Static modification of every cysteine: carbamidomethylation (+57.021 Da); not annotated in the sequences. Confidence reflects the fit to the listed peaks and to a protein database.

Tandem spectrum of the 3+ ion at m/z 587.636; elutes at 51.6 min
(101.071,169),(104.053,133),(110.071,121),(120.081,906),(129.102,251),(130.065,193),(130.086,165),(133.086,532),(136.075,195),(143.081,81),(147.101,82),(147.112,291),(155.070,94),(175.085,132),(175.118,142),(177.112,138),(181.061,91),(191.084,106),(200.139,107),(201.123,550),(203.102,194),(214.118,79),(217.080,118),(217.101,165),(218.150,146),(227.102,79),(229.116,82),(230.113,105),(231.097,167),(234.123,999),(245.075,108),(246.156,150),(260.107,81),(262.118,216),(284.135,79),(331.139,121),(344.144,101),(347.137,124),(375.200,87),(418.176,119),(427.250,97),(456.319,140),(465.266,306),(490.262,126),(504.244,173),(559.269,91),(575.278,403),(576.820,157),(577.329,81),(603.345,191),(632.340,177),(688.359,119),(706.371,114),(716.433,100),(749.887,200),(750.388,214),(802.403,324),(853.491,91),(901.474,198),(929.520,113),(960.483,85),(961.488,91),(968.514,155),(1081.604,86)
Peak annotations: y1 +R 175.118; y2 +A 246.156; y3 +E 375.200; y4 +E 504.244; y5 +A 575.278; y6 +L 688.359; y7 +N 802.403; y8 +V 901.474; b2 +TE 231.097; b6 559.269; a2 203.102
Peptide: TESAAVSTIVNLAEEAR
Est. probability: 0.99
Modifications: none | Molecular formula: C73H125N21O29 | Theoretical neutral mass: 1759.8952 Da | Backbone bonds with an ion: 10 of 16 | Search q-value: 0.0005 | Measured neutral mass: 1759.886 Da | Order not shown by the fragments: T1-E2, S3-V6, S7-I9

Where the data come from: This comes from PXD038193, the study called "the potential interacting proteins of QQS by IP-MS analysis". The specimen is from Arabidopsis thaliana. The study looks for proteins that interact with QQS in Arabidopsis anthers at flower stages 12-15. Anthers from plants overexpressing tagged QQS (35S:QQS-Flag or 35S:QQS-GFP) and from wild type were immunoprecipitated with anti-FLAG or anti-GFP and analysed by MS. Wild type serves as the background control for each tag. Conditions of this sample: material: anthers; time: flower stage 12-15; genotype: wild type; extract: anti-FLAG immunoprecipitation. The digestion used trypsin. The mass spectrometer used was LTQ, with HCD as the fragmentation method.